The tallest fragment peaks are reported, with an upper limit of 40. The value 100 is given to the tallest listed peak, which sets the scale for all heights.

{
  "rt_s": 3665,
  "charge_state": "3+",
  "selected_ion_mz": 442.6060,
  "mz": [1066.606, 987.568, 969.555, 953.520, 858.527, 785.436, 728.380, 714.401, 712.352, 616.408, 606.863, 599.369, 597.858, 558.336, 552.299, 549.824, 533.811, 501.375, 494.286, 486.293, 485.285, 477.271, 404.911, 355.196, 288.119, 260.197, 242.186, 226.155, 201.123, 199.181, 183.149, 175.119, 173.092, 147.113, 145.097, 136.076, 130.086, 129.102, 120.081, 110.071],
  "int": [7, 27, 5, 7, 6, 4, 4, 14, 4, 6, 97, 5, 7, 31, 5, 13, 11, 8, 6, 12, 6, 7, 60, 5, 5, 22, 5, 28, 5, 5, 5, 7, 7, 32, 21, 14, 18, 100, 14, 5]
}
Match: IPKEELDKILK
Est. probability: 0.99
Modifications: none
Monoisotopic mass: 1324.7966 Da
Error: -0.3 ppm
Matched intensity: 80%
Bond coverage: 9 of 10
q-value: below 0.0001
Protein match: FAS1 domain-containing protein (NEMVEDRAFT_v1g170371, A7SGF7)
Residues whose order the peaks leave open: E5-L6
Peak identities: 129.102 [y1-H2O], 606.863 [y10^2], 404.911 [y10^3], 147.113 [y1], 558.336 [y9^2], 226.155 [int. PK], 987.568 [y8], 260.197 [y2], 130.086 [y1-NH3], 549.824 [y9-NH3^2], 533.811 [b9^2], 501.375 [y4], 597.858 [y10-H2O^2], 477.271 [b8^2], 1066.606 [b9], 953.520 [b8], 616.408 [y5], 494.286 [y8^2], 485.285 [y8-H2O^2], 858.527 [y7], 183.149 [a2], 969.555 [y8-H2O], 355.196 [int. PKE], 242.186 [y2-H2O], 712.352 [int. PKEELD]

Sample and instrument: The sample is from Nematostella vectensis. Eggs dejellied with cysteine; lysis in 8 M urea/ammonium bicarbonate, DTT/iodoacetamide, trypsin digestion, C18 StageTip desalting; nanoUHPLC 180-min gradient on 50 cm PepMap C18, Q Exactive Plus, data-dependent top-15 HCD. Cleaved with trypsin. The technique used to fragment the peptides was HCD.